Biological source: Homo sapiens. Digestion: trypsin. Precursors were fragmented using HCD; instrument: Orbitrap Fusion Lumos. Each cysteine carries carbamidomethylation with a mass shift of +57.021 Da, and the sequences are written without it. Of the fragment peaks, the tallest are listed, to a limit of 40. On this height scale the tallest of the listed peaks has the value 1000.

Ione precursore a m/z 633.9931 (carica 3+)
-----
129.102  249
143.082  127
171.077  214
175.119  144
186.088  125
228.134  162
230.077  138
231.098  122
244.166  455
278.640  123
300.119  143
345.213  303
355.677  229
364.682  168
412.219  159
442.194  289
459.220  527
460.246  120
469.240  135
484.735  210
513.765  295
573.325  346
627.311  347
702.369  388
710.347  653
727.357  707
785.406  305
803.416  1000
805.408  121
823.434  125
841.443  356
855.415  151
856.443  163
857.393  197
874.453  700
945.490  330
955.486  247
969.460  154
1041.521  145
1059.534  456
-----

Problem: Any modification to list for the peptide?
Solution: None to report.

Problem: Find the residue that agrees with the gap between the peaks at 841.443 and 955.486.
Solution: The separation is 114.043, consistent with asparagine (N) at residue mass 114.043.

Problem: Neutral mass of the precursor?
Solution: 1898.957 Da, found by subtracting 1.00728 from the m/z and multiplying the difference by 3.

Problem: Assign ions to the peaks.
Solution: y2 +PK at 244.166, y3 +T at 345.213, y4 +D at 460.246, y5 +L at 573.325, y6 +E at 702.369, y7 +T at 803.416, y8 +A at 874.453, y9 +A at 945.490, y10 +N at 1059.534, b4 at 459.220, b5++ +P at 278.640, b6 +A at 627.311, b7++ +T at 364.682, b8 +I at 841.443, b9 +N at 955.486, b10++ +A at 513.765, y1-H2O at 129.102, y7-H2O at 785.406, y8-H2O at 856.443, y10-H2O at 1041.521, b4-NH3 at 442.194, b7-H2O at 710.347, b7-H2O++ at 355.677, b8-H2O at 823.434, b8-H2O++ at 412.219, b9-H2O++ at 469.240, internal-AA at 143.082, internal-NA at 186.088, internal-IN at 228.134, internal-TE at 231.098

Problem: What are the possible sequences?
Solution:
  KESNPATINAATELDTPK (confidence 0.99)

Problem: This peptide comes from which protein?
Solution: Tenascin (TNC, P24821), residues 972 to 989.

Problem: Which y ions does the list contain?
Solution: y2, y3, y4, y5, y6, y7, y8, y9 and y10.

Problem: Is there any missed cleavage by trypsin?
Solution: The missed-cleavage count is 1, with no cut after K1.